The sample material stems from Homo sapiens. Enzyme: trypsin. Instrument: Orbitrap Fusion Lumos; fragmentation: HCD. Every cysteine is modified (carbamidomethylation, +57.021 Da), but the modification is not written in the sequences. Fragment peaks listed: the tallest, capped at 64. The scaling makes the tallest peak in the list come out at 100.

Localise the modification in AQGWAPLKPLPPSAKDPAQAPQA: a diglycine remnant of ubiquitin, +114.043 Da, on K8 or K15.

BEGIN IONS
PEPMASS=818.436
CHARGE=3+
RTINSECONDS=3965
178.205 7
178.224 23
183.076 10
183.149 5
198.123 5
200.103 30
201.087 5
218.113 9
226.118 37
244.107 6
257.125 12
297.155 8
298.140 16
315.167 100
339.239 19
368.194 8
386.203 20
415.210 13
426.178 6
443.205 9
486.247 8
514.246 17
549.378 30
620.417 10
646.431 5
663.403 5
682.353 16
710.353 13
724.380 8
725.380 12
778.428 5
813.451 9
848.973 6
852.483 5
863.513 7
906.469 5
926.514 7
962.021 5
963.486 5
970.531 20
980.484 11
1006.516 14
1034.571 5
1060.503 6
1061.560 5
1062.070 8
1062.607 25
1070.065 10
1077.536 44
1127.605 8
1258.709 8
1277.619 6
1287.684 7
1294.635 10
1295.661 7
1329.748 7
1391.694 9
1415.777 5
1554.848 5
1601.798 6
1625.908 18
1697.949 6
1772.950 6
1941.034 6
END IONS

K15 carries the modification: AQGWAPLKPLPPSAK(gg)DPAQAPQA. Evidence: b10 at 1062.607, y12 at 1294.635 and y13 at 1391.694. Fits K15. Does not fit K8.

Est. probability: 0.99
Marked peaks:
183.076 b2-17
198.123 int PQ-28
200.103 b2
201.087 y2-17
218.113 y2
226.118 int PQ
244.107 int GW
257.125 b3
297.155 y3-18
298.140 y3-17
315.167 y3
339.239 int PLK
368.194 y4-18
386.203 y4
415.210 a4
426.178 b4-17
443.205 b4
486.247 a5
514.246 b5
549.378 int PLKPL
646.431 int PLKPLP
682.353 y7
710.353 int PPSAK(gg)D
724.380 b7
852.483 b8
962.021 b18-17^2
970.531 b18^2
1034.571 b19^2
1061.560 b20-17^2
1062.070 b20-17^2 iso1
1062.607 b10
1070.065 b20^2
1127.605 y21^2
1277.619 y12-17
1294.635 y12
1391.694 y13